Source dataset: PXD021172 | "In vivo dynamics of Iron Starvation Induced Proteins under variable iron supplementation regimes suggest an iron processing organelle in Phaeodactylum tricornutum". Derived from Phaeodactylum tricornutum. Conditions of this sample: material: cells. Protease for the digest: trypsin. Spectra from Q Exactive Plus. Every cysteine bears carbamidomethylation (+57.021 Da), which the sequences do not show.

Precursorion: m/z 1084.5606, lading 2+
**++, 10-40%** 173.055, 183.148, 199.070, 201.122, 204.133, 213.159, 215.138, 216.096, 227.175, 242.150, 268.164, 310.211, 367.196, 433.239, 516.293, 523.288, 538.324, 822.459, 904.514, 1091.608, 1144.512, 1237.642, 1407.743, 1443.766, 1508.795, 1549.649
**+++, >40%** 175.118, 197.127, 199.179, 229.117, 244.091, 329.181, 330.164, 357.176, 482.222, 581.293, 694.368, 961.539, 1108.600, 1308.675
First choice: ATLDTSATVAEFGPILVDYGK 99%
Modified residues: none
Share of listed intensity explained: 44%
Cleavages seen: 12 of 20
From protein: Dynein heavy chain, cytoplasmic (DHC1, B7GDZ2)
Location: 866-886
Precursor neutral mass: 2167.107 Da
Annotation: y12 1308.675, y4 482.222, y9 961.539, y5 581.293, y10 1108.600, y6 694.368, int(TLD) 330.164, y3 367.196, int(PILVD) 538.324, y14 1508.795, y8 904.514, y11 1237.642, b3-H2O 268.164, y2 204.133, y13 1407.743